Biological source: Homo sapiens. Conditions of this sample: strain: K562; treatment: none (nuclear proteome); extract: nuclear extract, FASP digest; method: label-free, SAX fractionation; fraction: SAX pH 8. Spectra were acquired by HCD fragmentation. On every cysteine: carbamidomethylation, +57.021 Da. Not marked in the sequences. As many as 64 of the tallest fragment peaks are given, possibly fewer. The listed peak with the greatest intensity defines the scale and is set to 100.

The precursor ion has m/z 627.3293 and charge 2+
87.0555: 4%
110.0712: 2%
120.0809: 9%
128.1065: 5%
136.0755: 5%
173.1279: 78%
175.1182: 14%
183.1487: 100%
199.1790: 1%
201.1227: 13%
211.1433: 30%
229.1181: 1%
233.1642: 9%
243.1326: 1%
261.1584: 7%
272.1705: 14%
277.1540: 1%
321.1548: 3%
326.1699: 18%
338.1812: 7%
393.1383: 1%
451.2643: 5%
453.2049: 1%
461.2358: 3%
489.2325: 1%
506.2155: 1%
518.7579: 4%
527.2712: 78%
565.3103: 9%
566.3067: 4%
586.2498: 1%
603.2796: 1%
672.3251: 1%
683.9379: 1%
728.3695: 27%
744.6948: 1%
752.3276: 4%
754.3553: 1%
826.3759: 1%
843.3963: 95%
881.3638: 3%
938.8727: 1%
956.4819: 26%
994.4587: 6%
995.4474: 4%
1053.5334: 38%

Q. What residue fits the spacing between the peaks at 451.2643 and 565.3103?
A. A gap of 114.0460 fits asparagine (N), residue mass 114.0429.

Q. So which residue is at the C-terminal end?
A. R = arginine.

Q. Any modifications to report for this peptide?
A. No reportable modification.

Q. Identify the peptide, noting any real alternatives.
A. {"SIPIDYNLYR": "99%"}

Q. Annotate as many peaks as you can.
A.
183.1487,int IP-CO
843.3963,y6
173.1279,a2
527.2712,y8^2+
1053.5334,y8
211.1433,int IP
728.3695,y5
956.4819,y7
326.1699,int PID
175.1182,y1
201.1227,b2
565.3103,y4
338.1812,y2
451.2643,y3
136.0755,immonium Y
87.0555,immonium N
518.7579,y8-NH3^2+
321.1548,y2-NH3
826.3759,y6-NH3
229.1181,int ID
393.1383,int DYN
489.2325,int PIDY
277.1540,int LY
603.2796,int PIDYN

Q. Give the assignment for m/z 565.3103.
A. m/z 565.3103: y4, the last 4 residues (NLYR), charge 1+.

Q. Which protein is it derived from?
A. THO complex subunit 1 (THOC1, Q96FV9), residues 227 to 236.